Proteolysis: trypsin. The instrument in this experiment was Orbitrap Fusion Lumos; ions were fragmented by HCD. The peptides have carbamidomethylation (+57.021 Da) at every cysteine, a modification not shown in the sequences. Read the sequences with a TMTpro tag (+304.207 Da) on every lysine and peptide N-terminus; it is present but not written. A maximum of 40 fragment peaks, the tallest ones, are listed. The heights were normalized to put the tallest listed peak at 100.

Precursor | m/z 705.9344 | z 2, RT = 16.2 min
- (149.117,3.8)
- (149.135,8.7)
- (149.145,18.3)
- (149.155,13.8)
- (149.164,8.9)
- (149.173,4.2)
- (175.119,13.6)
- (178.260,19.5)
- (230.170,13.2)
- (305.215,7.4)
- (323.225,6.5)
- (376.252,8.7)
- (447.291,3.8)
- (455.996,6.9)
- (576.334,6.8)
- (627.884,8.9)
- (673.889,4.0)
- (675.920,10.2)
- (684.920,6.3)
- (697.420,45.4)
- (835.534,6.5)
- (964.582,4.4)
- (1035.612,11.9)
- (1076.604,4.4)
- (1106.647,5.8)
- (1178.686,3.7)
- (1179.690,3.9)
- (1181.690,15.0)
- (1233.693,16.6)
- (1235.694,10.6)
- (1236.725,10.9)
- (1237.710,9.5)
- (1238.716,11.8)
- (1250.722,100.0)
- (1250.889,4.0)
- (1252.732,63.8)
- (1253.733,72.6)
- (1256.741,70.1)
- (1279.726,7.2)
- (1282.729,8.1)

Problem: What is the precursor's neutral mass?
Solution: 1409.854 Da. Working: subtract the proton mass 1.00728 from the m/z, then multiply by 2.

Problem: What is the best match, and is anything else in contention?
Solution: AAEEVKR (confidence 0.95)

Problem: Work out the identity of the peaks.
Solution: 175.119: y1, 305.215: tag ion, 376.252: b1, 447.291: b2, 576.334: b3, 697.420: parent-17^2, 835.534: y4, 964.582: y5, 1035.612: y6

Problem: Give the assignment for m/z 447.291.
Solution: m/z 447.291 represents b2, namely the first 2 residues (AA), charge 1+.